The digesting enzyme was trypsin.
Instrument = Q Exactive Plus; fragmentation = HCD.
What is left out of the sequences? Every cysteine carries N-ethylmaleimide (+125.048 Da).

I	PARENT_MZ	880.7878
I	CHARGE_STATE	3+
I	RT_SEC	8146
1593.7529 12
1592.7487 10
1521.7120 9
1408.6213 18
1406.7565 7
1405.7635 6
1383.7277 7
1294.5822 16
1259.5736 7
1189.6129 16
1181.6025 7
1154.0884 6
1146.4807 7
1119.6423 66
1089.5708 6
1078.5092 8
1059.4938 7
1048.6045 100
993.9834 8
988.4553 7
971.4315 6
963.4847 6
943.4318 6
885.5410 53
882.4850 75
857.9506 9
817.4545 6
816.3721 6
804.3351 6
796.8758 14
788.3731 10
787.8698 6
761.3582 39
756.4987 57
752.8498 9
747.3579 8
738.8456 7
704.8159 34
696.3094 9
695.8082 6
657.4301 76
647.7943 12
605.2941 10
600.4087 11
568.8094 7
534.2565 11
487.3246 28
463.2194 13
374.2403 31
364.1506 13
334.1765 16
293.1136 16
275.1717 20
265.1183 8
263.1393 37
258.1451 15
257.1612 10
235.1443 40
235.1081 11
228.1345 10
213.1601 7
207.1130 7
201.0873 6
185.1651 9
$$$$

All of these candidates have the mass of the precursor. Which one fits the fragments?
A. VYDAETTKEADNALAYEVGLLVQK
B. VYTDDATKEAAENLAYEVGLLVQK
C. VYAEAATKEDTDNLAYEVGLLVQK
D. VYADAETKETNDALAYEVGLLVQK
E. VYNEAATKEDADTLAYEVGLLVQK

Result: C, VYAEAATKEDTDNLAYEVGLLVQK. In terms of matched b and y ions, the counts are 17 for A, 19 for B, 27 for C, 20 for D and 17 for E.

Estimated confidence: secure
Identified fragments: 185.1651 (internal-LV-CO); 201.0873 (internal-AE); 207.1130 (internal-YA-CO); 213.1601 (internal-LV); 228.1345 (internal-NL); 235.1081 (internal-YA); 235.1443 (a2); 257.1612 (y2-H2O); 258.1451 (y2-NH3); 263.1393 (b2); 265.1183 (internal-YE-CO); 275.1717 (y2); 293.1136 (internal-YE); 334.1765 (b3); 364.1506 (internal-YAE); 374.2403 (y3); 463.2194 (b4); 487.3246 (y4); 534.2565 (b5); 600.4087 (y5); 605.2941 (b6); 647.7943 (b12(2+)); 657.4301 (y6); 695.8082 (b13-H2O(2+)); 696.3094 (b13-NH3(2+)); 704.8159 (b13(2+)); 752.8498 (b14-NH3(2+)); 756.4987 (y7); 761.3582 (b14(2+)); 787.8698 (b15-H2O(2+)); 788.3731 (b15-H2O(2+) isotope); 796.8758 (b15(2+)); 885.5410 (y8); 963.4847 (b9); 1048.6045 (y9); 1078.5092 (b10); 1089.5708 (y20(2+)); 1119.6423 (y10); 1154.0884 (y21(2+)); 1189.6129 (y22(2+)); 1294.5822 (b12); 1408.6213 (b13); 1521.7120 (b14); 1592.7487 (b15); 1593.7529 (b15 isotope)